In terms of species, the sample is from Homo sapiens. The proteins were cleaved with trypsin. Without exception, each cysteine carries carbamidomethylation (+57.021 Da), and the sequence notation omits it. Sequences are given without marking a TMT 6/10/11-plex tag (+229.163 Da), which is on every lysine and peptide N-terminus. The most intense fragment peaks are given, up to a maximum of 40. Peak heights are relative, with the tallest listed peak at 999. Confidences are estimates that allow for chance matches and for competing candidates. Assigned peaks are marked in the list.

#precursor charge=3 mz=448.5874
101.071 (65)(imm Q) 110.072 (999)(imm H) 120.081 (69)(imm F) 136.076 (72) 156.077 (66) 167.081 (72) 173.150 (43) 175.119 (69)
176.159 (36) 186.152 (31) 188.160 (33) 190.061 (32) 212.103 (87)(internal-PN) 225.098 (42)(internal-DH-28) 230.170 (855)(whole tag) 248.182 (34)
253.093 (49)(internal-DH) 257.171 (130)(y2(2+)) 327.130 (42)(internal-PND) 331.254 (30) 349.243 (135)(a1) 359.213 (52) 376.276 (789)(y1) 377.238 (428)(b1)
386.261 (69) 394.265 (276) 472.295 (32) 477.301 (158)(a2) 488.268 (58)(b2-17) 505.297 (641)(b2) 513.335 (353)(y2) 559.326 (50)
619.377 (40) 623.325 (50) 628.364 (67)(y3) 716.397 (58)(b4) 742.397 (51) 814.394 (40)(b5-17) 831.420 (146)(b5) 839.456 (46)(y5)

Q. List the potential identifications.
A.
1. FQPNDHK (very high, 99%)

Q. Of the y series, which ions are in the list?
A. y1, y2, y3 and y5.

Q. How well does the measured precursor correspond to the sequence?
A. The m/z should be 448.5873 in theory, so the error is +0.3 ppm.

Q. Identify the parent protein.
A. Mitogen-activated protein kinase kinase kinase 4 (MAP3K4, Q9Y6R4), residues 1376 to 1382.

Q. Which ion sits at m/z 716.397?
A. Peak m/z 716.397 -> b4: the first 4 residues (FQPN), charge 1+.